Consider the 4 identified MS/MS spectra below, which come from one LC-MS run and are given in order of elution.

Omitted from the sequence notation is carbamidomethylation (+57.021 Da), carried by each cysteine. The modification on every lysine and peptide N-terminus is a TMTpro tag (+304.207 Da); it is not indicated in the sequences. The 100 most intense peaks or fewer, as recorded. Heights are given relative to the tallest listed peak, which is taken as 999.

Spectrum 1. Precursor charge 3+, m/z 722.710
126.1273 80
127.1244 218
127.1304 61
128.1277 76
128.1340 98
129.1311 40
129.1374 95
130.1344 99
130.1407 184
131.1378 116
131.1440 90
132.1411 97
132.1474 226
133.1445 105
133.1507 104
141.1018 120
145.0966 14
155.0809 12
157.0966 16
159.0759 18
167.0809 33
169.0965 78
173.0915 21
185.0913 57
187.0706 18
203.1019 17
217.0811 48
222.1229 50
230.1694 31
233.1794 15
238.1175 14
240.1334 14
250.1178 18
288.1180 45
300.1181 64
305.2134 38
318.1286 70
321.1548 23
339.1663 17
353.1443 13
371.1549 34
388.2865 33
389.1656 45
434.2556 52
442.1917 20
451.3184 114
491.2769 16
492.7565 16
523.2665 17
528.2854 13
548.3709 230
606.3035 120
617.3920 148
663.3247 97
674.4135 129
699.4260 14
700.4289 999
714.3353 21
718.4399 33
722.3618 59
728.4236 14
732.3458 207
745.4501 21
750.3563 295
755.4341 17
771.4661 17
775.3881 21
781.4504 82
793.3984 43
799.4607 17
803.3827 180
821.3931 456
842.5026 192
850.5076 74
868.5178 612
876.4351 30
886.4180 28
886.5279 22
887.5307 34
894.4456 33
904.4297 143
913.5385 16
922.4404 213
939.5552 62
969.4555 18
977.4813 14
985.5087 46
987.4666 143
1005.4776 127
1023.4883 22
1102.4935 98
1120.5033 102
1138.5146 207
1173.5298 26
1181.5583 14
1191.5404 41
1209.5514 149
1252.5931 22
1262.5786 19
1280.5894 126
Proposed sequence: EGDGSATTDAAPATS[Dehydrated]PK - 0.90
Molecular formula: C79[13C]14H150N20[15N]4O34
Observed mass: 2165.108 Da
Residues whose order the peaks leave open: P12-A13
What each peak is: reporter ion at 126.13, reporter ion at 127.12, reporter ion at 127.13, reporter ion at 128.13, reporter ion at 128.13, reporter ion at 129.13, reporter ion at 129.14, reporter ion at 130.13, reporter ion at 130.14, reporter ion at 131.14, reporter ion at 131.14, reporter ion at 132.14, reporter ion at 132.15, reporter ion at 133.14, reporter ion at 133.15, int(AP-CO) at 141.10, int(AT-CO) at 145.10, int(AT-H2O) at 155.08, int(SA) at 159.08, int(S[Dehydrated]P) at 167.08, int(AP) at 169.10, int(AT) at 173.09, int(TT-H2O) at 185.09, int(DA) at 187.07, int(TT) at 203.10, int(TD) at 217.08, int(AAP) at 240.13, int(TDA) at 288.12, int(TTD-H2O) at 300.12, tag ion at 305.21, int(TTD) at 318.13, int(PATS[Dehydrated]) at 339.17, int(ATTD) at 389.17, b1 at 434.26, y1 at 451.32, b2 at 491.28, y2 at 548.37, b3 at 606.30, y3 at 617.39, b4 at 663.32, y4-H2O at 700.43, y4 at 718.44, a5 at 722.36, b5-H2O at 732.35, b5 at 750.36, y5-H2O at 771.47, a6 at 793.40, b6-H2O at 803.38, b6 at 821.39, y6-H2O at 868.52, y6 at 886.53, a7 at 894.45, b7-H2O at 904.43, b7 at 922.44, y7-H2O at 939.56, b8-H2O at 1005.48, b8 at 1023.49, b9-H2O at 1120.50, b9 at 1138.51, a10 at 1181.56, b10-H2O at 1191.54, b10 at 1209.55, a11 at 1252.59, b11-H2O at 1262.58, b11 at 1280.59

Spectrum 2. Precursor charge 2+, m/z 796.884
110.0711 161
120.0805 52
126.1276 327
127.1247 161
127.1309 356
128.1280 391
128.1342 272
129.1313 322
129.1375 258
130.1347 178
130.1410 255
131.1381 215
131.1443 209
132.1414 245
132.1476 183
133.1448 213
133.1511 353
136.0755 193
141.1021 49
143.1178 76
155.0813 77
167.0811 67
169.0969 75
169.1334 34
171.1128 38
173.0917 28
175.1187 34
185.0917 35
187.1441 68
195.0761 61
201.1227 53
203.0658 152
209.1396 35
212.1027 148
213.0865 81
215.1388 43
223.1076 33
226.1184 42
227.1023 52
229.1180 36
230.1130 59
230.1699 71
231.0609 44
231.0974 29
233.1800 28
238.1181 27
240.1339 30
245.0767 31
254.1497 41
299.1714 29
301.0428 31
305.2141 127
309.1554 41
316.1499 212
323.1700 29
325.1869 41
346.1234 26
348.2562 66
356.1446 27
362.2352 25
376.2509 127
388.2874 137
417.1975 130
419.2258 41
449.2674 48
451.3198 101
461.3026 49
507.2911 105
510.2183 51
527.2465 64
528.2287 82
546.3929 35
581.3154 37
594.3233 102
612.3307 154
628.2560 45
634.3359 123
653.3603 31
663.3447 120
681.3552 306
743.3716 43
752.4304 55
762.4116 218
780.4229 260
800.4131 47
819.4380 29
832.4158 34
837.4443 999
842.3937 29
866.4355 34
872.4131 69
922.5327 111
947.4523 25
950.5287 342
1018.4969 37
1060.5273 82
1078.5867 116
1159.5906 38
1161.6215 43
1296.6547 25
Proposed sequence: AMSSVGIQTIS[Phospho]D - 0.85 or AMSSVGIQT[Phospho]ISD - 0.15
Molecular formula: C57[13C]7H111N14[15N]2O26PS
Observed mass: 1591.753 Da
Residues whose order the peaks leave open: T9-I10, S11-D12
What each peak is for the first candidate: reporter ion at 126.13, reporter ion at 127.12, reporter ion at 127.13, reporter ion at 128.13, reporter ion at 128.13, reporter ion at 129.13, reporter ion at 129.14, reporter ion at 130.13, reporter ion at 130.14, reporter ion at 131.14, reporter ion at 131.14, reporter ion at 132.14, reporter ion at 132.15, reporter ion at 133.14, reporter ion at 133.15, int(GI-CO) at 143.12, int(GI) at 171.11, int(TI-CO) at 187.14, y2-H3PO4 at 203.07, int(QT-H2O) at 212.10, int(TI) at 215.14, int(QT) at 230.11, int(GIQ) at 299.17, y2 at 301.04, tag ion at 305.21, y3-H3PO4 at 316.15, a1 at 348.26, b1 at 376.25, y4-H3PO4 at 417.20, b2 at 507.29, b3 at 594.32, a4 at 653.36, b4-H2O at 663.34, b4 at 681.36, a5 at 752.43, b5-H2O at 762.41, b5 at 780.42, b6-H2O at 819.44, b6 at 837.44, a7 at 922.53, b7 at 950.53, b8 at 1078.59, b9-H2O at 1161.62

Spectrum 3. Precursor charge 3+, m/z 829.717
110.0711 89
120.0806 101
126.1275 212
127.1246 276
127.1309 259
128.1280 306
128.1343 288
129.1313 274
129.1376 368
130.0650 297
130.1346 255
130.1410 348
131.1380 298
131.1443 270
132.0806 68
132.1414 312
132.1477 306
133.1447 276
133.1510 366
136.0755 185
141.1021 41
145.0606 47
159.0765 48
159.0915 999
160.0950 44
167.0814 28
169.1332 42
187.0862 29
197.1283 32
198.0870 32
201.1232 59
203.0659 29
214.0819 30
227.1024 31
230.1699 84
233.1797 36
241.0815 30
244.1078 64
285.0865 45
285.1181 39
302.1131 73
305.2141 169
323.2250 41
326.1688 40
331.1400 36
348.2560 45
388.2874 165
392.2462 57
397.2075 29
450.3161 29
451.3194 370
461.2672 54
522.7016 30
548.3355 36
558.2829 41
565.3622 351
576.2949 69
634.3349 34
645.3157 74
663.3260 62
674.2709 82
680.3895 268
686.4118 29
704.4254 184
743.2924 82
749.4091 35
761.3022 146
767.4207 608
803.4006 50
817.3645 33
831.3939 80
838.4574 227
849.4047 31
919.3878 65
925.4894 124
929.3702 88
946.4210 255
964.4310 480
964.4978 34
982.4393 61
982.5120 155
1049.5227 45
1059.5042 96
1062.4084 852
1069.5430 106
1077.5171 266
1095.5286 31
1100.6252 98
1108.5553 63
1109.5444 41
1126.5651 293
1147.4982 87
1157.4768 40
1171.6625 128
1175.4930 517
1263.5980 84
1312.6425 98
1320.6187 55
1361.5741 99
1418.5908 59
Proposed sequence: SS[Phospho]DSWDIWGSGSASN[Deamidated]NK - 0.90
Molecular formula: C91[13C]14H158N23[15N]4O40P
Observed mass: 2486.129 Da
Residues whose order the peaks leave open: S2-D3, W5-D6
What each peak is: reporter ion at 126.13, reporter ion at 127.12, reporter ion at 127.13, reporter ion at 128.13, reporter ion at 128.13, reporter ion at 129.13, reporter ion at 129.14, reporter ion at 130.13, reporter ion at 130.14, reporter ion at 131.14, reporter ion at 131.14, reporter ion at 132.14, reporter ion at 132.15, reporter ion at 133.14, reporter ion at 133.15, int(GS) at 145.06, int(SA) at 159.08, W immonium at 159.09, W immonium M+1 at 160.10, int(DS) at 203.07, int(WG) at 244.11, int(WD) at 302.11, tag ion at 305.21, int(WGS) at 331.14, b1 at 392.25, y1 at 451.32, b2-H3PO4 at 461.27, y2-NH3 at 548.34, y2 at 565.36, b3-H3PO4 at 576.29, b4-H3PO4 at 663.33, b3 at 674.27, y3 at 680.39, b4-H2O at 743.29, y4-H2O at 749.41, b4 at 761.30, y4 at 767.42, y5 at 838.46, b5-H3PO4 at 849.40, y6 at 925.49, b5-H2O at 929.37, b6-H3PO4 at 964.43, y7-H2O at 964.50, y7 at 982.51, b6 at 1062.41, y8 at 1069.54, b7-H3PO4 at 1077.52, y9-H2O at 1108.56, y9-NH3 at 1109.54, y9 at 1126.57, a7 at 1147.50, b7-H2O at 1157.48, b7 at 1175.49, b8-H3PO4 at 1263.60, y10 at 1312.64, b9-H3PO4 at 1320.62, b8 at 1361.57, b9 at 1418.59

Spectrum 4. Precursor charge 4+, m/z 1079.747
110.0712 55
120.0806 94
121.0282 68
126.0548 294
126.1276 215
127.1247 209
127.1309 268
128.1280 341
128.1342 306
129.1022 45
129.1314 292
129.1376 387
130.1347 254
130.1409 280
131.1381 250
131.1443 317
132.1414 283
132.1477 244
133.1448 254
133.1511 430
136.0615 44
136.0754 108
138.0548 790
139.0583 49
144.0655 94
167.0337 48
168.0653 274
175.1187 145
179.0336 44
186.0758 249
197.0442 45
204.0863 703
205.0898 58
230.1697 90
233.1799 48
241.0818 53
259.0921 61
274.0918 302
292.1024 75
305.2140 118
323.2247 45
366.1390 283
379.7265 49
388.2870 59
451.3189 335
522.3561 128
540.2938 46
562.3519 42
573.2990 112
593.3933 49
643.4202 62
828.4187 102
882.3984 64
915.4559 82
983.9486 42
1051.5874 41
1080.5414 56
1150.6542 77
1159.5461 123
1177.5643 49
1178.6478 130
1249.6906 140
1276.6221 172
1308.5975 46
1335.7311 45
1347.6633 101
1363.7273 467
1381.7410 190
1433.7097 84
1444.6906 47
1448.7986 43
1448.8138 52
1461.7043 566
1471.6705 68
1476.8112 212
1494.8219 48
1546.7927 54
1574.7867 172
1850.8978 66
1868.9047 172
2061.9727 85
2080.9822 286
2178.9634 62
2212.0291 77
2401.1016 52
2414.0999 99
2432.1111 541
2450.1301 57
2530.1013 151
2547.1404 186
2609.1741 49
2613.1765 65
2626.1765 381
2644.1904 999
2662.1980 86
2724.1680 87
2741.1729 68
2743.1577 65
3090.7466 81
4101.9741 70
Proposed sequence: RLS[Phospho]DSSFVANLPN[Deamidated]GYMPDLQRPES[Phospho]SSSSPASPATER - 0.85
Molecular formula: C170[13C]7H282N48[15N]2O69P2S
Observed mass: 4314.959 Da
Residues whose order the peaks leave open: R1-F7, P12-N13, G14-M16, P17-D18, L19-S27, P29-S31, P32-E35
What each peak is: F immonium at 120.08, reporter ion at 126.13, reporter ion at 127.12, reporter ion at 127.13, reporter ion at 128.13, reporter ion at 128.13, reporter ion at 129.13, reporter ion at 129.14, reporter ion at 130.13, reporter ion at 130.14, reporter ion at 131.14, reporter ion at 131.14, reporter ion at 132.14, reporter ion at 132.15, reporter ion at 133.14, reporter ion at 133.15, Y immonium at 136.08, y1 at 175.12, tag ion at 305.21, b4-H3PO4^2+ at 379.73, b7-H3PO4^2+ at 540.29, y5 at 573.30, b3-H3PO4 at 643.42, y8 at 828.42, y9 at 915.46, y18^2+ at 983.95, b7-H2O at 1159.55, b7 at 1177.56, b8-H3PO4 at 1178.65, b9-H3PO4 at 1249.69, b8 at 1276.62, b9 at 1347.66, b10-H3PO4 at 1363.73, a10 at 1433.71, b10-NH3 at 1444.69, b10 at 1461.70, y15-H3PO4 at 1471.67, b11-H3PO4 at 1476.81, a11 at 1546.79, b11 at 1574.79, y18-H3PO4 at 1868.90, y20-H3PO4 at 2080.98, y20 at 2178.96, y21-H3PO4 at 2212.03, y23-H3PO4 at 2432.11, y23 at 2530.10, y24-H3PO4 at 2547.14, y25-H3PO4 at 2644.19, y25-H2O at 2724.17

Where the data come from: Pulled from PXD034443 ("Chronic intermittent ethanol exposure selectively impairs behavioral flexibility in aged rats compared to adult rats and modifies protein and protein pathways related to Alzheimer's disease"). Taxon: Rattus norvegicus. The sample: material: hippocampus; time: aged (70 weeks old at start); extract: phosphopeptide enrichment; tmt mix: ethanol gavage and water gavage rats; fraction: 11. enzyme=trypsin. MS/MS acquired on Q Exactive HF.